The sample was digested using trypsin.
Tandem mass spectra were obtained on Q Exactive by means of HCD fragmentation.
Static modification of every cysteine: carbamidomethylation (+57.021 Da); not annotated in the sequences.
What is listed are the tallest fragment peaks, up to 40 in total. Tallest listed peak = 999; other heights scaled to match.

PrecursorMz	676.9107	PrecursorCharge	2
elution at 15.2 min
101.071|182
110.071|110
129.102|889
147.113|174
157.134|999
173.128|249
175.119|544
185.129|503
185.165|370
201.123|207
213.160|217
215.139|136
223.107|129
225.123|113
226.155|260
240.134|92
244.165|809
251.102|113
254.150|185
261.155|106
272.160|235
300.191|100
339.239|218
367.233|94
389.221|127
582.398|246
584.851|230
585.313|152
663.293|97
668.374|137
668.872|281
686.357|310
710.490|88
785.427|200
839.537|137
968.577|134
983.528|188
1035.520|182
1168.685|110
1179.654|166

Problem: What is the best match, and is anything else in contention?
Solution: AISIEEKPLKPK
Confidence: 0.99

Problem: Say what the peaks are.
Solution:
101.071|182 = ?
110.071|110 = ?
129.102|889 = y1-H2O
147.113|174 = y1
157.134|999 = a2
173.128|249 = internal IS-CO
175.119|544 = ?
185.129|503 = b2
185.165|370 = ?
201.123|207 = internal IS
213.160|217 = ?
215.139|136 = ?
223.107|129 = ?
225.123|113 = ?
226.155|260 = y2-H2O
240.134|92 = ?
244.165|809 = y2
251.102|113 = ?
254.150|185 = b3-H2O
261.155|106 = ?
272.160|235 = b3
300.191|100 = ?
339.239|218 = internal KPL
367.233|94 = b4-H2O
389.221|127 = ?
582.398|246 = y5
584.851|230 = y10²⁺
585.313|152 = ?
663.293|97 = ?
668.374|137 = ?
668.872|281 = ?
686.357|310 = ?
710.490|88 = y6
785.427|200 = ?
839.537|137 = y7
968.577|134 = y8
983.528|188 = ?
1035.520|182 = ?
1168.685|110 = y10
1179.654|166 = ?